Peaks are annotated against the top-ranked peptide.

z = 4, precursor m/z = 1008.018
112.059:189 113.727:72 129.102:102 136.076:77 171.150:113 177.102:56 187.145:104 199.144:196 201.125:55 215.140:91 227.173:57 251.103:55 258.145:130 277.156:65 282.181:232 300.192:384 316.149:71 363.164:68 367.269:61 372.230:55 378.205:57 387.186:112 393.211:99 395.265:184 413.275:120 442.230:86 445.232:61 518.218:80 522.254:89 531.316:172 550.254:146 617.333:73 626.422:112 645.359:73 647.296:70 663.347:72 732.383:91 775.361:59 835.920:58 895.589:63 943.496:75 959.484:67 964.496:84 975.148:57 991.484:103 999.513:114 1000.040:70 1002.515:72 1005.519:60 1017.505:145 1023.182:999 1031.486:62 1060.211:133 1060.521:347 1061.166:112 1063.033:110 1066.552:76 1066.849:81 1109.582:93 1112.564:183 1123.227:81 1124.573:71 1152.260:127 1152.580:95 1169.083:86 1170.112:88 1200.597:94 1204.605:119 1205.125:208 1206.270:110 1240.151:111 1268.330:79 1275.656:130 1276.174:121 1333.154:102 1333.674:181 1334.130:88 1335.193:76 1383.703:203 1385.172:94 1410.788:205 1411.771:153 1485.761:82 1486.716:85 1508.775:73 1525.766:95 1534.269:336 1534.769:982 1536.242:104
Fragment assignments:
ion	m/z
y5	531.316
y8(3+)	282.181
y17(2+)	1005.519
y18(2+)	1063.033
y19(2+)	1112.564
y20(2+)	1169.083
y21(2+)	1204.605
y22(2+)	1240.151
y23(2+)	1275.656
y24(2+)	1333.154
y25(2+)	1383.703
y27(2+)	1485.761
y28(2+)	1534.269
y28(3+)	1023.182
y33(3+)	1206.270
b2	199.144
b3	300.192
b4	413.275
y1-H2O	129.102
y11-H2O(2+)	617.333
y28-NH3(2+)	1525.766
b4-H2O	395.265
b6-H2O	645.359
a2	171.150
int SGL	258.145
int TIY	378.205
int SGLE	387.186
immonium Y	136.076
y28(2+) 13C	1534.769
Assignment: VVTIYSGLEPGFTDAAAIVDEIQKEMEDYKGKPSTVK
Chance of being right: 90%
Molecular formula: C180H286N42O60S
Monoisotopic mass: 4028.0340 Da
Explained intensity: 50%
Bonds covered: 16 of 36
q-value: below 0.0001
From protein: Acriflavin resistance protein (Celly_1678, F0RAU6)
Protein's organism: Cellulophaga lytica
Observed mass: 4028.043 Da
Order not fixed by the main ion series: Y5-E9, G11-F12, E21-Y29, K30-K32, P33-K37

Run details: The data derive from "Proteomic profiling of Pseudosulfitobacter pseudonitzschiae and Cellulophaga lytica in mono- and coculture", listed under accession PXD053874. Species listed for the study: Cellulophaga lytica and Pseudosulfitobacter pseudonitzschiae. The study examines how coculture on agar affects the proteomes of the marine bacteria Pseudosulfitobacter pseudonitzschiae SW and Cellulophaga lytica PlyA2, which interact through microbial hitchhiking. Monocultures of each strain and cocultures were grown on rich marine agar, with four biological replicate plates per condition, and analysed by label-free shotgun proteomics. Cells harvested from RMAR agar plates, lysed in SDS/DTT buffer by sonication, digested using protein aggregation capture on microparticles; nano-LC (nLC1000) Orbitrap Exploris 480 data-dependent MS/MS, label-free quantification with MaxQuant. The sample: material: cells from agar colonies; medium: RMAR agar (1.2% agar). Protease used: trypsin. Fragment spectra were generated by HCD and measured on Orbitrap Exploris 480.